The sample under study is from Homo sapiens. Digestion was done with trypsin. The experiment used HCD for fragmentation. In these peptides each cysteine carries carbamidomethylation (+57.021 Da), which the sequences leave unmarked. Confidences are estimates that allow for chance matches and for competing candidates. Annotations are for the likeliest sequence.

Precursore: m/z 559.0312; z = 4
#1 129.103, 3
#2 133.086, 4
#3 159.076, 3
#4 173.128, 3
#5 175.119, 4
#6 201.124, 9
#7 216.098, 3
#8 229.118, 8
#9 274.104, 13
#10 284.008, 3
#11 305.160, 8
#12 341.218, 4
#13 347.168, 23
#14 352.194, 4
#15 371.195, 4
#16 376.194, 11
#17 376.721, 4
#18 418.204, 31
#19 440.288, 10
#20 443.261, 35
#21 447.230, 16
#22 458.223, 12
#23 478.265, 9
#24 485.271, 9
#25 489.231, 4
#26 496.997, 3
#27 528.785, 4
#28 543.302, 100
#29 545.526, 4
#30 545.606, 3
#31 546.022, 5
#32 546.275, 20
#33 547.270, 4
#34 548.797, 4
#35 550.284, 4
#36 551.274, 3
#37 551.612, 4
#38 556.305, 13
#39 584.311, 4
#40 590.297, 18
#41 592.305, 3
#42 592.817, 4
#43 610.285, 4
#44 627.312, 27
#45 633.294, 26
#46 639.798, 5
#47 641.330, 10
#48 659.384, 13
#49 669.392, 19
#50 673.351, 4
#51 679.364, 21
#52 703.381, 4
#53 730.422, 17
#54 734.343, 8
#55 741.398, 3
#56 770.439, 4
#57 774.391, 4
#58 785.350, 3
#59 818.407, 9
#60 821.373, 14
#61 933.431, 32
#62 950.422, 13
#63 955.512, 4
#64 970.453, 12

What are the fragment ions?
418.204 [y4], 633.294 [y6], 347.168 [y3], 669.392 [b7], 821.373 [y8], 556.305 [b6], 950.422 [y9], 485.271 [b5], 478.265 [b10²⁺], 734.343 [y7], 639.798 [y13²⁺], 376.721 [b8-H2O²⁺], 341.218 [int. GVAL], 770.439 [b8], 528.785 [b11²⁺], 955.512 [b10], 592.817 [b13²⁺], 175.119 [y1]

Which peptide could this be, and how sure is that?
* KAEGVALTNATGAVESTSQAGDR [0.99]

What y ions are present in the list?
y1, y3, y4, y6, y7, y8, y9 and y13.

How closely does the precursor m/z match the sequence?
Referenced to the computed m/z of 559.0318, the error is -1.1 ppm.